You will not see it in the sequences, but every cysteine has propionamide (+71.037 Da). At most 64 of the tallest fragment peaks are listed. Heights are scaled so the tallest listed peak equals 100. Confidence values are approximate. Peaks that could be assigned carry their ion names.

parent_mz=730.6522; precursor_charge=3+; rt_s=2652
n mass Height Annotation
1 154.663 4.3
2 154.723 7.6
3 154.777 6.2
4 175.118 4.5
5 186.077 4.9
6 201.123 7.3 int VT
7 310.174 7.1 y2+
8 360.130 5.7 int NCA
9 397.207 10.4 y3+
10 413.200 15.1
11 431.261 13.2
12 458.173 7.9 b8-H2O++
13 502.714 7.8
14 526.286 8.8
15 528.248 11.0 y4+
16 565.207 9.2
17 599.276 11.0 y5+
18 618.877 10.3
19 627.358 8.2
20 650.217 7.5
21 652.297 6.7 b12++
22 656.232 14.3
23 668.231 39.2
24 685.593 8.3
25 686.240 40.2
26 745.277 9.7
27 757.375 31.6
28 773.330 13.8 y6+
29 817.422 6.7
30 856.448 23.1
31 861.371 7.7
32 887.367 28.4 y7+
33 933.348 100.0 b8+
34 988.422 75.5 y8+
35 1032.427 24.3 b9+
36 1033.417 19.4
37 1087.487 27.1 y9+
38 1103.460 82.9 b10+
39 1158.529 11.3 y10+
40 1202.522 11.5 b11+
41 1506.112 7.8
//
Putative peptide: STEDRDNDVAVTNCAMSYK (confidence 0.99)
Mass error: -0.8 ppm | Bonds covered: 10 of 18 | Protein's organism: Homo sapiens | Precursor neutral mass: 2188.935 Da | Specificity: one end was not made by the enzyme

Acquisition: Organism(s): Homo sapiens. Pathological Tau was isolated from post-mortem brain tissue of people with different tauopathies to find disease-specific molecular features. This subset compares progressive supranuclear palsy, corticobasal degeneration and Pick's disease in one brain region (Brodmann area 39). The sample: material: brain tissue, Brodmann area 39; extract: sarkosyl-insoluble fraction; clinical group: progressive supranuclear palsy. enzyme=trypsin. The measurements used Q Exactive HF as the mass spectrometer and HCD for fragmentation.